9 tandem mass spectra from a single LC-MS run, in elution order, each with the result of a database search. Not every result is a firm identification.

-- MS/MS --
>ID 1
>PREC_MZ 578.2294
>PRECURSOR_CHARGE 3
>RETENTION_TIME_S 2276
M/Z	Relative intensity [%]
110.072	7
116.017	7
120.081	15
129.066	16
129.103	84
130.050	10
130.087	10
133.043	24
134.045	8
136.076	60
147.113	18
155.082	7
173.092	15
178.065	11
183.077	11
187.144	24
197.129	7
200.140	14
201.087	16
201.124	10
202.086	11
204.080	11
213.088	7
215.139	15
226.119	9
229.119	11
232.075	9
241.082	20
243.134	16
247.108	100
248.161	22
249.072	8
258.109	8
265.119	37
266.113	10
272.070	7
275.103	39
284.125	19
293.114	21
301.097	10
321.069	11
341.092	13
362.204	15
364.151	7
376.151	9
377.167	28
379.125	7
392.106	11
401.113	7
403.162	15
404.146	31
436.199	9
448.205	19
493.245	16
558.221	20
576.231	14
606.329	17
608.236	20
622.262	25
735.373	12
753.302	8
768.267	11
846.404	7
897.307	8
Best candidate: EYEATLEEC[Carbamidomethyl]C[Carbamidomethyl]AKDD - high
Taxon: Bos taurus
Termini: one end was not made by the enzyme
Order taken from the database: E1-Y2, E3-E7
Explained peaks:
imm. Y	136.076
b2-H2O	275.103
a2	265.119
b3-H2O	404.146
y3	377.167
imm. C(cam)	133.043
b2	293.114
y5	608.236
y4	448.205
b5-H2O	576.231
internal C[Carbamidomethyl]C[Carbamidomethyl]A	392.106
y6	768.267
y2	249.072
y1	134.045
y7	897.307
internal YEA	364.151

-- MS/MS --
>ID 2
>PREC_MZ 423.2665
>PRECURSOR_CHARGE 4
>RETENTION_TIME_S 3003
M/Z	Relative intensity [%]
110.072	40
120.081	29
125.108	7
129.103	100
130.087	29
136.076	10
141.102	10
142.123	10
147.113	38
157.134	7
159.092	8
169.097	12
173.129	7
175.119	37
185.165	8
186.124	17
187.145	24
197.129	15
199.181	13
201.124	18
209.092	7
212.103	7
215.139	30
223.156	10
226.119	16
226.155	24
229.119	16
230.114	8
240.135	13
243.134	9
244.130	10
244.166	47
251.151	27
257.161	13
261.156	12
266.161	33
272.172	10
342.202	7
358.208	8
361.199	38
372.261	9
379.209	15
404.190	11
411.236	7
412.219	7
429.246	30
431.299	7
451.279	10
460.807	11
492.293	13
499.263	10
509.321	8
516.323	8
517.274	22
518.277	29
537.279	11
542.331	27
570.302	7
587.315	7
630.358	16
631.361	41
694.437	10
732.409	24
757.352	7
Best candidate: KQTALVELLK[Carbamidomethyl]HKPK - medium
Explained peaks:
y1-H2O	129.103
y2	244.166
imm. H	110.072
y1	147.113
b4	429.246
b2-H2O 2+	120.081
y1-NH3	130.087
b5	542.331
y2-H2O	226.155
b2-NH3	240.135
b2	257.161
y4-NH3	492.293
y7 2+	460.807
internal K[Carbamidomethyl]HK	451.279
y5	694.437
y3	372.261
b3	358.208
y4	509.321
y8-H2O 2+	516.323
b4-NH3	412.219
internal LVE	342.202
b4-H2O	411.236

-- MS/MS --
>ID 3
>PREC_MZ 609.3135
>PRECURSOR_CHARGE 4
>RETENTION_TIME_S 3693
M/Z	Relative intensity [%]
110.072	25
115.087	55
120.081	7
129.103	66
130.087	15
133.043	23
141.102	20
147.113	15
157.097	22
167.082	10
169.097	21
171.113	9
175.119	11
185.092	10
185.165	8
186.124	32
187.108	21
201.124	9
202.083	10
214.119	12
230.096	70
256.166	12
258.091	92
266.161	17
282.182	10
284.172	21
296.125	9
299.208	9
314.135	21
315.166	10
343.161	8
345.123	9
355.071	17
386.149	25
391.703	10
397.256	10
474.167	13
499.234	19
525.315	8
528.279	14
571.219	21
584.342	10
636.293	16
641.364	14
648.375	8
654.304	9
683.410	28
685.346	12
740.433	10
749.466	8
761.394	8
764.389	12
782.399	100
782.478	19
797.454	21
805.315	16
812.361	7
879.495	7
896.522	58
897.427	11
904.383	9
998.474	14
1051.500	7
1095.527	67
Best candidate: VGVIK[Carbamidomethyl]EVNVSPC[Carbamidomethyl]PTDPC[Carbamidomethyl]QLHK - low; [Carbamidomethyl]-VGVIKEVNVSPC[Carbamidomethyl]PTDPC[Carbamidomethyl]QLHK - very low; VGVIKE[Carbamidomethyl]VNVSPC[Carbamidomethyl]PTDPC[Carbamidomethyl]QLHK - very low
The peaks do not settle the modification site.
Explained peaks for the first candidate:
y6	782.399
internal PC[Carbamidomethyl]	258.091
internal PC[Carbamidomethyl]-CO	230.096
y9	1095.527
a2	129.103
b8	896.522
internal VN-CO	186.124
b6	683.410
internal PC[Carbamidomethyl]Q	386.149
imm. H	110.072
imm. C(cam)	133.043
b2	157.097
internal PTD	314.135
internal VS-H2O	169.097
y2	284.172
internal VS	187.108
internal PC[Carbamidomethyl]PTD	571.219
b7	782.478
internal PC[Carbamidomethyl]QL	499.234
y2-H2O	266.161
internal PC[Carbamidomethyl]QLH	636.293
y1-NH3	130.087
y1	147.113
internal K[Carbamidomethyl]EVN	528.279
y8	998.474
internal C[Carbamidomethyl]PTD	474.167
internal VN	214.119
y5	685.346
b3	256.166
y7	897.427
y6 2+	391.703
internal SP	185.092
y3	397.256
internal K[Carbamidomethyl]E	315.166
internal SP-H2O	167.082
internal PTD-H2O	296.125
internal IK[Carbamidomethyl]	299.208
internal SPC[Carbamidomethyl]	345.123
internal EVN	343.161
y4	525.315
b8-NH3	879.495

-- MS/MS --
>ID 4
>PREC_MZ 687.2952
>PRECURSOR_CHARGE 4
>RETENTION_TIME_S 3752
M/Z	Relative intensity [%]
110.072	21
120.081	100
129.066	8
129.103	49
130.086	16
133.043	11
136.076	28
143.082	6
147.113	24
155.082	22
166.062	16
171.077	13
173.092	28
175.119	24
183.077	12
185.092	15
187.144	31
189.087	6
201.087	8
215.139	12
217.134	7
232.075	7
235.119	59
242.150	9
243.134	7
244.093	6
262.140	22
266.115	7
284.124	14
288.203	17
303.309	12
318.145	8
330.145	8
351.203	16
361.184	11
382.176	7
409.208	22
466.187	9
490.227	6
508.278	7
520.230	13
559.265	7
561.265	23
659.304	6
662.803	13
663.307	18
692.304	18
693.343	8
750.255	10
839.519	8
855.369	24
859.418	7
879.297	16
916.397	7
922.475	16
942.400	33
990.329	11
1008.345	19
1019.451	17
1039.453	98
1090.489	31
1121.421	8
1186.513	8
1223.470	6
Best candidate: EATLEEC[Carbamidomethyl]C[Carbamidomethyl]AKDDPHAC[Carbamidomethyl]YSTVFDK - fairly high
Taxon: Bos taurus
Termini: one end was not made by the enzyme
Order taken from the database: E1-A2, T3-D12, P13-H14, Y17-T19
Explained peaks:
imm. F	120.081
y1-H2O	129.103
y9	1090.489
imm. Y	136.076
a2	173.092
y1	147.113
y2	262.140
y3	409.208
imm. H	110.072
y11 2+ iso1	663.307
y8	1019.451
y1-NH3	130.086
b3-H2O	284.124
y11 2+	662.803
b2-H2O	183.077
imm. C(cam)	133.043
internal PHAC[Carbamidomethyl]	466.187
b2	201.087
y4	508.278
y7	859.418

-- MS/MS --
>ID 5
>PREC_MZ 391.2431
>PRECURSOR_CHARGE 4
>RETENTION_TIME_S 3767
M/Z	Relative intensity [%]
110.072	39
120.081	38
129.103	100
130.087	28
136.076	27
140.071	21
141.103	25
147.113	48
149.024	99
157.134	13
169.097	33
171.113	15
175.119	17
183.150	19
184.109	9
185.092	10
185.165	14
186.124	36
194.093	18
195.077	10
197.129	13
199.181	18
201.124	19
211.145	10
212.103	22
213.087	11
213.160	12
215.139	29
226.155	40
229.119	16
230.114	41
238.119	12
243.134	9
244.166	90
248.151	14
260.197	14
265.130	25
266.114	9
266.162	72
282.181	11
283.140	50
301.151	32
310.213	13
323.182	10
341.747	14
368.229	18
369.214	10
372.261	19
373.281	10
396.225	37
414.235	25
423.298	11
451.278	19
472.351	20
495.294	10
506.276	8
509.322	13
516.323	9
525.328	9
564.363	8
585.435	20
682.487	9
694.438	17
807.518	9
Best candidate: QTALVELLK[Carbamidomethyl]HKPK - medium
Explained peaks:
y1-H2O	129.103
y2	244.166
b3-H2O	283.140
y1	147.113
b2	230.114
y2-H2O	226.155
imm. H	110.072
b4-H2O	396.225
b3	301.151
y1-NH3	130.087
b4	414.235
b2-H2O	212.103
internal K[Carbamidomethyl]HK	451.278
y3	372.261
y5	694.438
y4	509.322
b2-NH3	213.087
b5-H2O	495.294
y8 2+	525.328
y6	807.518
y8-H2O 2+	516.323
internal LK[Carbamidomethyl]HK	564.363

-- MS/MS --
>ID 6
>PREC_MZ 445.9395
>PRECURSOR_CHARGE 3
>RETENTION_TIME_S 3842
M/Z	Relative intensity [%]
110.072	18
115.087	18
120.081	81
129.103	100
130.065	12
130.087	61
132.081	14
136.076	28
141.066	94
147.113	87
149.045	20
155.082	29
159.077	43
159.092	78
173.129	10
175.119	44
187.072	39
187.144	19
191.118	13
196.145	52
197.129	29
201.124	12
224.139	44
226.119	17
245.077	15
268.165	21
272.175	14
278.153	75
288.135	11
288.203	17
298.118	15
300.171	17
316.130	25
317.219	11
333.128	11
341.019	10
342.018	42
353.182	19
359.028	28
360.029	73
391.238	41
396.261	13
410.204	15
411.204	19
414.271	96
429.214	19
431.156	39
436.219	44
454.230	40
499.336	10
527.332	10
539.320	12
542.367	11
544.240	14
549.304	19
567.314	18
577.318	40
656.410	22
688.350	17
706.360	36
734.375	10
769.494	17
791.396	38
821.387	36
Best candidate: QLET[Dehydrated]ILNKPGLK - low; QLE[Dehydrated]TILNKPGLK - very low
The peaks do not settle the modification site.
Taxon: Mus musculus
Explained peaks for the first candidate:
y1-H2O	129.103
y4	414.271
y1	147.113
y1-NH3	130.087
b4-H2O	436.219
b2-H2O	224.139
b4	454.230
y6	656.410
internal PGL	268.165
b5-H2O	549.304
b3-H2O	353.182
b5	567.314
y7	769.494
y4-H2O	396.261
y10-NH3 2+	539.320
y3	317.219
y5	542.367

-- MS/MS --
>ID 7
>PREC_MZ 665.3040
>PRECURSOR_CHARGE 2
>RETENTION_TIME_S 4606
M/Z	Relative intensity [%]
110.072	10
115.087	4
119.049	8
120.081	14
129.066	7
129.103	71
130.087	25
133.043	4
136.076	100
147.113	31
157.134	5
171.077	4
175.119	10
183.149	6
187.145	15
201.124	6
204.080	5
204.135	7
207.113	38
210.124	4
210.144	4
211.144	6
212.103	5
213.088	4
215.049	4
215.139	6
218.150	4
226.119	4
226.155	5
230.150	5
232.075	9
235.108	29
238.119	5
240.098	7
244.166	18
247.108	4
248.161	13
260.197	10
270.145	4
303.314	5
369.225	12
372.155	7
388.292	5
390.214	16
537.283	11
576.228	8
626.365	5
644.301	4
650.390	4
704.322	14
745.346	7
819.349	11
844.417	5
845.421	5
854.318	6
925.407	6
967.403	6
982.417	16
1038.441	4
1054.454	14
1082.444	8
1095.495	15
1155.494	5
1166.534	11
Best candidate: YALYDASFETK, carrying a sodium ion in place of a proton (+21.982 Da) at an undetermined site - fairly high
Taxon: Mus musculus
Explained peaks:
imm. Y	136.076
y1-H2O	129.103
a2	207.113
y1	147.113
b2	235.108
y1-NH3	130.087
y8	982.417
y9	1095.495
imm. F	120.081
y6	704.322
a9	1054.454
y2	248.161
y10	1166.534
y7	819.349
b9	1082.444
y2-H2O	230.150

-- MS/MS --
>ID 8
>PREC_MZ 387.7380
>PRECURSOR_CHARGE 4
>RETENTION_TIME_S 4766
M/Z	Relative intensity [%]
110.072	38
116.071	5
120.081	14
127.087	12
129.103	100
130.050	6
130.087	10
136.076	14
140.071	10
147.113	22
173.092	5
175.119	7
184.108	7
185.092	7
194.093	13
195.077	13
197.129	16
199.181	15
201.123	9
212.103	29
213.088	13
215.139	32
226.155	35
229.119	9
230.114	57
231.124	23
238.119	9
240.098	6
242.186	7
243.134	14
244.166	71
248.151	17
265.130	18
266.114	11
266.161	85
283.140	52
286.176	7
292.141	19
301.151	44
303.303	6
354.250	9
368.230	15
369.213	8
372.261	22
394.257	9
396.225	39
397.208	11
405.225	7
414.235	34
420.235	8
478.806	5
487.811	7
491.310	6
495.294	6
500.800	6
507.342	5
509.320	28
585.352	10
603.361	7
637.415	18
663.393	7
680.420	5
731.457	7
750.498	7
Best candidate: QTALVELLK[Carbamyl]HKPK - low
Explained peaks:
y1-H2O	129.103
internal HK	266.161
y2	244.166
b2	230.114
b3-H2O	283.140
b3	301.151
b4-H2O	396.225
imm. H	110.072
y2-H2O	226.155
b4	414.235
internal EL-CO	215.139
b2-H2O	212.103
y4	509.320
y1	147.113
y3	372.261
internal EL	243.134
b2-NH3	213.088
b4-NH3	397.208
y1-NH3	130.087
internal VE	229.119
y3-H2O	354.250
internal VE-CO	201.123
y5-NH3	663.393
internal TAL	286.176
y4-H2O	491.310
b5-H2O	495.294
internal TA	173.092
y5	680.420

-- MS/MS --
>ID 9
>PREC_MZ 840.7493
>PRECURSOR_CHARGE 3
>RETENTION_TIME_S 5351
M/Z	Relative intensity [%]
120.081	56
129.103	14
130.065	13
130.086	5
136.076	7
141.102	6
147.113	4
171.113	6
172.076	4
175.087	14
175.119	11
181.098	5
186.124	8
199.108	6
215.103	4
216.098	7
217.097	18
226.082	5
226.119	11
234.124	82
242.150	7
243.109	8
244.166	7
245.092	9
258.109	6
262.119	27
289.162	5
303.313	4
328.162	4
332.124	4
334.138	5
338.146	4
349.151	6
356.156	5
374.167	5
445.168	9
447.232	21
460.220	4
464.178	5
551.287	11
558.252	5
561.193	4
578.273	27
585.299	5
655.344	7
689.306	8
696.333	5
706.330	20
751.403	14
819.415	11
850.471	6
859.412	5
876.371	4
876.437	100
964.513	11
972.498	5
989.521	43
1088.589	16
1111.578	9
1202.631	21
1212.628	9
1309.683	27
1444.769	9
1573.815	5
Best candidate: NFSDNQLQEGK[Carbamidomethyl]NVIGLQMGTNR - medium
Explained peaks:
y8	876.437
a2	234.124
imm. F	120.081
y9	989.521
y5	578.273
b2	262.119
y4	447.232
y11	1202.631
y6	706.330
y10	1088.589
y1	175.119
y7	819.415
internal SDNQ	445.168
y13	1444.769
b2-NH3	245.092
y6-NH3	689.306
internal NQ	243.109
internal TN	216.098
internal QL	242.150
internal QE	258.109
internal IG	171.113
b3	349.151
y2	289.162
y14	1573.815
y9-NH3	972.498
y8-NH3	859.412
b4	464.178
b5-NH3	561.193
b3-NH3	332.124

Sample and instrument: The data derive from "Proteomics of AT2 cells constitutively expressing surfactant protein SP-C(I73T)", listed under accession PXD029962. The sample was prepared from Mus musculus. Experimental condition: strain: C57BL/6J; material: isolated lung alveolar type 2 cells; genotype: wild type (WT/CreERT). The digesting enzyme was trypsin. Instrument and fragmentation method: Q Exactive HF, HCD.